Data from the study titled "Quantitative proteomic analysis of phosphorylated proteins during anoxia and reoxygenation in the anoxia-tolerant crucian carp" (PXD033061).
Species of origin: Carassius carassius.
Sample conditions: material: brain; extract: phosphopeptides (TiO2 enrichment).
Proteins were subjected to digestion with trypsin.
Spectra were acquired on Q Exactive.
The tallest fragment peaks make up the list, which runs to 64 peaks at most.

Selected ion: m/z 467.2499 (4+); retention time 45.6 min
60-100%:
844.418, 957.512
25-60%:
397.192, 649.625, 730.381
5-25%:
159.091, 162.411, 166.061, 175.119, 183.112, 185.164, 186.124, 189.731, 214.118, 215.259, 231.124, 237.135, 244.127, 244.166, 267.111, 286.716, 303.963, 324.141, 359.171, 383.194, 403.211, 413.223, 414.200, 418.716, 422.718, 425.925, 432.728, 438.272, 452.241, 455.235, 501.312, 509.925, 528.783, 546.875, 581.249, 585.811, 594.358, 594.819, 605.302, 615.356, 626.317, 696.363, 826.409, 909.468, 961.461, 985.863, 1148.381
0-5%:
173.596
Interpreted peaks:
244.166 y2 +PK
501.312 y4 +TR
615.356 y5 +N
730.381 y6 +D
844.418 y7 +N
422.718 y7(2+)
957.512 y8 +I
528.783 y9(2+) +V
585.811 y10(2+) +N
452.241 b3 +KHW
696.363 b5 +PF
909.468 b7 +NV
455.235 b7(2+)
626.317 b10(2+) +IND
826.409 y7-18
414.200 y7-17(2+)
397.192 b6-17(2+)
186.124 internal-NV-28
214.118 internal-NV
359.171 internal-PFN
159.091 immonium W
Best hit: KHWPFNVINDNTRPK
Confidence: confident, 99%
PTMs: none
Molecular formula: C85H128N26O22
Calculated monoisotopic mass: 1864.9696 Da
Explained intensity: 57%
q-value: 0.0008
Neutral mass: 1864.970 Da
Order not shown by the fragments: K1-W3, P4-F5, T12-R13, P14-K15